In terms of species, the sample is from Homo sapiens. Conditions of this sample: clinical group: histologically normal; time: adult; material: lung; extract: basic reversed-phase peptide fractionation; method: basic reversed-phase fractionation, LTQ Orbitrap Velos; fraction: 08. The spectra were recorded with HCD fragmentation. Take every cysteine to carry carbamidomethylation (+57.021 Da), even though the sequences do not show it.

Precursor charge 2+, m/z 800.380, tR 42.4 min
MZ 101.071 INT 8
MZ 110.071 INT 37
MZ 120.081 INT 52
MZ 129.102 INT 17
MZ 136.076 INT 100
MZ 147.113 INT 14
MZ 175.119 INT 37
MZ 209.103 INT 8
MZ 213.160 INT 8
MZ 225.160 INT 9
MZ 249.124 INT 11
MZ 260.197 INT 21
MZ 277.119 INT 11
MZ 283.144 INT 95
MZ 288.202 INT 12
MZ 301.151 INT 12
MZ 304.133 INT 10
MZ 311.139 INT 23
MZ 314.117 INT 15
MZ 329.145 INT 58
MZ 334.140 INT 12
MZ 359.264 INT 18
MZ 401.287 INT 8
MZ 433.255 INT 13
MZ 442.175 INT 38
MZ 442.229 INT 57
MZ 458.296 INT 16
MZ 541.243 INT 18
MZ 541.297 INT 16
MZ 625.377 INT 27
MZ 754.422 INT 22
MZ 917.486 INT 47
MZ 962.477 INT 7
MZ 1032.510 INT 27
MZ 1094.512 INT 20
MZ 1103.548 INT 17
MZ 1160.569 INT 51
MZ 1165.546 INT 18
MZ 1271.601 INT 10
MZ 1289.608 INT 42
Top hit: YFEGADYESHLLR (prob. 0.99)
Modified residues: none; Chemical formula: C73H102N18O23; Theoretical neutral mass: 1598.7365 Da; Backbone bonds with an ion: 10 of 12; Protein: Afadin (AFDN, P55196); Protein positions: 980-992; Protein's organism: Homo sapiens; Observed mass: 1598.745 Da
Ion assignments: 110.071 -> imm(H) | 120.081 -> imm(F) | 136.076 -> imm(Y) | 175.119 -> y1 | 249.124 -> int(FE-CO) | 277.119 -> int(FE) | 283.144 -> a2 | 288.202 -> y2 | 311.139 -> b2 | 334.140 -> int(FEG) | 401.287 -> y3 | 625.377 -> y5 | 754.422 -> y6 | 917.486 -> y7 | 1032.510 -> y8 | 1103.548 -> y9 | 1160.569 -> y10 | 1271.601 -> y11-H2O | 1289.608 -> y11